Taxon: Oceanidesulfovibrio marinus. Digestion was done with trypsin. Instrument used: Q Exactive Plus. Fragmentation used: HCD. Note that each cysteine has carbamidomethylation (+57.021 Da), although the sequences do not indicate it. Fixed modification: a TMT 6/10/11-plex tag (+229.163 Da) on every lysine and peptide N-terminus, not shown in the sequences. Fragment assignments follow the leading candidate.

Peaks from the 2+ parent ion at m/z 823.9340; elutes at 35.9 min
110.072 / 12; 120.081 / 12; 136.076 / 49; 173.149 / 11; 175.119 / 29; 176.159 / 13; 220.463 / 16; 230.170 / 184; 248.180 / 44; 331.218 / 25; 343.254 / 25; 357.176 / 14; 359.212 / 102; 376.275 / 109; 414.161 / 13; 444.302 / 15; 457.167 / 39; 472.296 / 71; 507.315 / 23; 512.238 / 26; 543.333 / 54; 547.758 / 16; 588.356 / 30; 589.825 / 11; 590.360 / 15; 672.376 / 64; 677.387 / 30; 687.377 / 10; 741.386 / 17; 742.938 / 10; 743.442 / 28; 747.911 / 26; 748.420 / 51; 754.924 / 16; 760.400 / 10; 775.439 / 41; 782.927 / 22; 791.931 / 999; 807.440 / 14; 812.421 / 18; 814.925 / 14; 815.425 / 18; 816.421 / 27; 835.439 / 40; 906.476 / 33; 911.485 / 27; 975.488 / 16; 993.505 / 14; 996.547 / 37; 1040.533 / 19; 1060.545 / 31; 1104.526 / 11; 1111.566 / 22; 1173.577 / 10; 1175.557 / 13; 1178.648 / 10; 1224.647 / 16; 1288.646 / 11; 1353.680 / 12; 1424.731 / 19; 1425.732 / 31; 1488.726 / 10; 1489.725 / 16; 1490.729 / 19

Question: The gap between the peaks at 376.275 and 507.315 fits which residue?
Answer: Observed difference: 131.040. Matching residue: methionine (M). Residue mass: 131.040.

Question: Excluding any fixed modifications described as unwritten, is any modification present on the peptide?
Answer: Yes. On the peptide: oxidation on M8.

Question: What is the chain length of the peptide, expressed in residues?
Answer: The peptide has 10 residues.

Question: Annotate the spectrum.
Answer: 376.275 -> y1, 507.315 -> y2, 741.386 -> y4, 812.421 -> y5, 975.488 -> y6, 1104.526 -> y7, 1175.557 -> y8, 1288.646 -> y9, 359.212 -> b1, 472.296 -> b2, 543.333 -> b3, 672.376 -> b4, 835.439 -> b5, 906.476 -> b6, 993.505 -> b7, 677.387 -> y4-CH4SO, 748.420 -> y5-CH4SO, 911.485 -> y6-CH4SO, 1040.533 -> y7-CH4SO, 1111.566 -> y8-CH4SO, 1224.647 -> y9-CH4SO, 331.218 -> a1, 444.302 -> a2, 807.440 -> a5, 791.931 -> precursor-CH4SO²⁺, 814.925 -> precursor-H2O²⁺, 136.076 -> imm(Y), 230.170 -> cleaved tag, 815.425 -> precursor-H2O²⁺ 13C

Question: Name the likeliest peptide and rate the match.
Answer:
1) ELAEYASM[Oxidation]MK, probability 0.95

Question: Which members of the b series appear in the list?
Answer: b1, b2, b3, b4, b5, b6 and b7.

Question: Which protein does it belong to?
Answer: PpiC domain-containing protein (DQK91_06705, A0A6P1ZII6), residues 162 to 171.

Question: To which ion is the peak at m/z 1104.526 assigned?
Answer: m/z: 1104.526 | Ion: y7 | Description: the last 7 residues (EYASMMK), charge 1+

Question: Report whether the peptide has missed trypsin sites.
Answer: None present.